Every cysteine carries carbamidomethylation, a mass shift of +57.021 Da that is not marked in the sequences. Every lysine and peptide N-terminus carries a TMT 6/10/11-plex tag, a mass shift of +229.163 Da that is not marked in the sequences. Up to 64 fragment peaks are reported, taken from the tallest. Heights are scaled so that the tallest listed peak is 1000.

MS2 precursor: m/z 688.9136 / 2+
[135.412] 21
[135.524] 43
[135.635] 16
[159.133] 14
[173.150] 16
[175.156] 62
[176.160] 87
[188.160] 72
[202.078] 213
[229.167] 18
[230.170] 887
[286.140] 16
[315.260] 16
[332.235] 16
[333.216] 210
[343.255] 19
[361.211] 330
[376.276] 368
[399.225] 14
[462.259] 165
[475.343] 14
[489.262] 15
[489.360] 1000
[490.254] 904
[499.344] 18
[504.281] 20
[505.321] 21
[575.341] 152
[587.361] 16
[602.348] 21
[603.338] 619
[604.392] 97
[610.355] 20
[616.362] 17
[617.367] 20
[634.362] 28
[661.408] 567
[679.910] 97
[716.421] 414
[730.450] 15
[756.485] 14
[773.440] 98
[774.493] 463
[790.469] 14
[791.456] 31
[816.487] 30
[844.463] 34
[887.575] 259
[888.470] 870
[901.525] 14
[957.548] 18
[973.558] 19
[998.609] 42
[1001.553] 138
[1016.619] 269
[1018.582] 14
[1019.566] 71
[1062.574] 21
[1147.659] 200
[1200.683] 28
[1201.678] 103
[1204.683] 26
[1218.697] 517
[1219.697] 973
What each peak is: tag ion (230.170); internal-IGD (286.140); a1 (333.216); b1 (361.211); y1 (376.276); internal-IIGD (399.225); a2 (462.259); y2 (489.360); b2 (490.254); a3 (575.341); y3-NH3 (587.361); b3 (603.338); y3 (604.392); y4 (661.408); prec-H2O 2+ (679.910); b4 (716.421); y5-H2O (756.485); b5 (773.440); y5 (774.493); y6 (887.575); b6 (888.470); a7 (973.558); y7-H2O (998.609); b7 (1001.553); y7 (1016.619)
First choice: MEIIGDLK (0.99)
Precursor mass error: -1.8 ppm; Bonds covered: 7 of 7; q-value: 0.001; Protein match: SDR family NAD(P)-dependent oxidoreductase (EU348_06880, A0A411DKQ0); Location: 1803-1810; Neutral mass: 1375.813 Da; Order taken from the database: none

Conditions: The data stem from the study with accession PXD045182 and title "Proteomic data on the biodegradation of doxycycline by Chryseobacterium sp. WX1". Sample origin: Chryseobacterium sp. P567. Sample details: strain: WX1; material: cells; time: 24 h; medium: doxycycline degradation medium. Proteins were subjected to digestion with trypsin. The spectra come from Orbitrap Exploris 480, and fragmentation was by HCD.